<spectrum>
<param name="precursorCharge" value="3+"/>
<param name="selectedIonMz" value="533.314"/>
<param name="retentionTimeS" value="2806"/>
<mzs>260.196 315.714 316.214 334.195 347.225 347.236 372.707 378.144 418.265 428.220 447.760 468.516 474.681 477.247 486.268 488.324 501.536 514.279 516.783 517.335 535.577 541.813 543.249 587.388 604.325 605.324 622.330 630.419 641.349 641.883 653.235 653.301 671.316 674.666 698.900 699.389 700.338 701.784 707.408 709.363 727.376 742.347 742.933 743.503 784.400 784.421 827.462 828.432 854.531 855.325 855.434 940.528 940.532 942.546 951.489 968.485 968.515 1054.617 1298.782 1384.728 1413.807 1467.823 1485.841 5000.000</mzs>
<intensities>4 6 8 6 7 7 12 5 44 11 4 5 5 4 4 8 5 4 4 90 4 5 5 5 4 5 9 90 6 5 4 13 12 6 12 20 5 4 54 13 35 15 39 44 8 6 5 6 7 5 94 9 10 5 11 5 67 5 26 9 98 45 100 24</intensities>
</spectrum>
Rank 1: LADRPSSQLLVASLK
P(correct): 99%
Mods: none | Theoretical neutral mass: 1596.9199 Da | Explained intensity: 68% | Cleavages seen: 10 of 14 | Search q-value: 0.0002
Peak assignments: 260.20 is y(2); 315.71 is y(6)^2; 347.23 is y(3); 418.27 is y(4); 428.22 is b(8)^2; 517.34 is y(5); 622.33 is b(6)-H2O; 630.42 is y(6); 698.90 is y(13)-NH3^2; 707.41 is y(13)^2; 709.36 is b(7)-H2O; 727.38 is b(7); 742.93 is y(14)^2; 743.50 is y(7); 854.53 is y(8)-NH3; 855.43 is b(8); 940.53 is a(9); 951.49 is b(9)-NH3; 968.52 is b(9); 1298.78 is y(12); 1413.81 is y(13); 1467.82 is y(14)-NH3

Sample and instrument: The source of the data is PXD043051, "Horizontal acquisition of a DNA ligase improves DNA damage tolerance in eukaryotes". The sample under study is from Adineta vaga. Digestion: trypsin. Mass spectrometer used: timsTOF Pro.